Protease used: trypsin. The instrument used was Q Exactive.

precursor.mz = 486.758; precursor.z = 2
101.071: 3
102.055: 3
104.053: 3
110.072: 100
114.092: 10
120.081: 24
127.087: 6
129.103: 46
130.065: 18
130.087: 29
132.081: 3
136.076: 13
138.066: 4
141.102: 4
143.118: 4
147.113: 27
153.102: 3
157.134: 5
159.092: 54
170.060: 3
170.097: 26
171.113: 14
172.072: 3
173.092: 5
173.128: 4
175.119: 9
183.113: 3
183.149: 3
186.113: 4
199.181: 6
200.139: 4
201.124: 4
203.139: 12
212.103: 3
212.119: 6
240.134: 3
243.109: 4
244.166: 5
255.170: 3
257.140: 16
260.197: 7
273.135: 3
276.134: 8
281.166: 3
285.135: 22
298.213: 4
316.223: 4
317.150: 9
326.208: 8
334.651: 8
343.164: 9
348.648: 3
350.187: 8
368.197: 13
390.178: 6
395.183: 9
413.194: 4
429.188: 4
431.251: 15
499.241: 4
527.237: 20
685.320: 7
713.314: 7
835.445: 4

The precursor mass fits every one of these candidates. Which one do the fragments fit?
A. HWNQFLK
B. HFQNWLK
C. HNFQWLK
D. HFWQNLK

B
b and y ion matches: 4 for A, 7 for B, 5 for C and 5 for D.

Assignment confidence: 98%
Annotated peaks: {"Imm-Q": 101.071, "Imm-H": 110.072, "Imm-F": 120.081, "y1-H2O": 129.103, "y1-NH3": 130.087, "y1": 147.113, "Imm-W": 159.092, "QN internal": 243.109, "a2": 257.140, "y2": 260.197, "FQ internal": 276.134, "b2": 285.135, "b5-NH3++": 348.648, "FQN internal": 390.178, "b3-H2O": 395.183, "b3": 413.194, "QNW internal": 429.188, "a4": 499.241, "b4": 527.237, "a5": 685.320, "b5": 713.314, "y6": 835.445}